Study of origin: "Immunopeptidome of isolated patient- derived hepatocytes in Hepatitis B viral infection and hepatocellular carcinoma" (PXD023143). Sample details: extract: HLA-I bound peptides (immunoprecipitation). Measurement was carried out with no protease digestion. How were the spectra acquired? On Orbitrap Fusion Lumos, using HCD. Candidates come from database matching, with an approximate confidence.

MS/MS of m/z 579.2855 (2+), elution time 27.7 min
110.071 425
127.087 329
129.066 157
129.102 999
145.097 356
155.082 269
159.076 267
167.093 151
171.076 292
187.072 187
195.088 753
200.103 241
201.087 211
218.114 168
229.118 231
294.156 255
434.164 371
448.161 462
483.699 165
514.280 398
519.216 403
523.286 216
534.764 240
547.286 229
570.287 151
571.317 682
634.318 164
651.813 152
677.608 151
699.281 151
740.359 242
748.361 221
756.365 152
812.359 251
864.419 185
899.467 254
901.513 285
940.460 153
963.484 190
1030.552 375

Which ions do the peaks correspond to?
218.114: y2; 864.419: y7; 963.484: y8; 195.088: b2; 294.156: b3; 699.281: b6; 812.359: b7; 940.460: b8; 534.764: b9++; 200.103: y2-H2O; 201.087: y2-NH3; 748.361: b7-CH4SO; 167.093: a2; 547.286: p-CH4SO++; 570.287: p-H2O++; 519.216: int EEM[Oxidation]L; 110.071: immonium H

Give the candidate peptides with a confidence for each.
GHVEEM[Oxidation]LKQA
Confidence: 99%
Runners-up: none found

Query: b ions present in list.
b2, b3, b6, b7, b8 and b9.